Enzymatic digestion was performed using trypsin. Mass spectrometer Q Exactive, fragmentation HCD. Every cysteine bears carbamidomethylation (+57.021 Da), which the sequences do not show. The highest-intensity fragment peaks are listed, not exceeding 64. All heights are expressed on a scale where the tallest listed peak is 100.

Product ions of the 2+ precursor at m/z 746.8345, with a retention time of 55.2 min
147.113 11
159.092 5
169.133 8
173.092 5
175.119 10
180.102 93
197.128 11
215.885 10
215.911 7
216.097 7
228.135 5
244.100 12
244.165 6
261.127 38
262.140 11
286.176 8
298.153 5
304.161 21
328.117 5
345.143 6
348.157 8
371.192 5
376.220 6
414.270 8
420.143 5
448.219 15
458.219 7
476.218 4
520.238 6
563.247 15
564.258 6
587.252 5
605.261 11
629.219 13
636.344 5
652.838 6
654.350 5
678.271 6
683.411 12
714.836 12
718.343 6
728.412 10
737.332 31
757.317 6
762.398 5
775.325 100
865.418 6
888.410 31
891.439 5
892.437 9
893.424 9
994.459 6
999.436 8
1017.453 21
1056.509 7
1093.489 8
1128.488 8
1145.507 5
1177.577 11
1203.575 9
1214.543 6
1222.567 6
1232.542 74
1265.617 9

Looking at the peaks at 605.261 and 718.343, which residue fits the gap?
The gap amounts to 113.082; the matching residue is leucine or isoleucine (L/I) at residue mass 113.084.

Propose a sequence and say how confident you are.
LM[Oxidation]SQELPDDWDK (99%)

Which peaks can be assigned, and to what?
ion	m/z
y1	147.113
y2	262.140
y3	448.219
y4	563.247
y5	678.271
y6	775.325
y7	888.410
y8	1017.453
y9	1145.507
y10	1232.542
b2	261.127
b3	348.157
b4	476.218
b5	605.261
b6	718.343
y6-18	757.317
y8-18	999.436
y9-17	1128.488
y9-18^2	564.258
y10-18	1214.543
b2-64	197.128
b5-18	587.252
b6-64	654.350
parent-64^2	714.836
internal SQ	216.097
internal SQE	345.143
internal QEL	371.192
internal PDDWD	629.219
immonium W	159.092

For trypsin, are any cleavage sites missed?
Zero.

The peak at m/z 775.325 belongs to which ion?
The identity of the m/z 775.325 peak is y6: the last 6 residues (PDDWDK), charge 1+.